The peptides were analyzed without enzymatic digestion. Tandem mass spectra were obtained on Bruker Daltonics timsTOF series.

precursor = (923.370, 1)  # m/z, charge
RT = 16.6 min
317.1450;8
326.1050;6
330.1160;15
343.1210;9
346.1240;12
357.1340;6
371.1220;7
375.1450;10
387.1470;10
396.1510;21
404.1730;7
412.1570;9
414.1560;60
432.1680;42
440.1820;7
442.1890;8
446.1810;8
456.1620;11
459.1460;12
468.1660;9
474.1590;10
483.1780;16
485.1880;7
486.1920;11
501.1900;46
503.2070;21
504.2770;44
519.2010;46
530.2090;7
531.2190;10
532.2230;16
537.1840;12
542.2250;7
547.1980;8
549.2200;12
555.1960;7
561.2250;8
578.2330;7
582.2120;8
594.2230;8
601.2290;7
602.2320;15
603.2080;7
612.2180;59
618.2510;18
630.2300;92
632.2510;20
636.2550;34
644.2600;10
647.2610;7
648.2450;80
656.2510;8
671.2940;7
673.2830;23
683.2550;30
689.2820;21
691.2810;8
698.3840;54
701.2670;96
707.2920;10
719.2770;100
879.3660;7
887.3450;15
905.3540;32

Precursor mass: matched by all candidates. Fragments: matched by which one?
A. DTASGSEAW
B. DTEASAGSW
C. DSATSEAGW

Answer: A

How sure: near certain
Annotation:
internal-TASG: 317.1450
b4-18: 357.1340
b4: 375.1450
a5: 404.1730
b5-18: 414.1560
b5: 432.1680
b6-18: 501.1900
b6: 519.2010
y5-18: 531.2190
y5: 549.2200
y6-18: 618.2510
b7-18: 630.2300
y6: 636.2550
b7: 648.2450
y7-18: 689.2820
a8: 691.2810
b8-18: 701.2670
y7: 707.2920
b8: 719.2770
precursor-18: 905.3540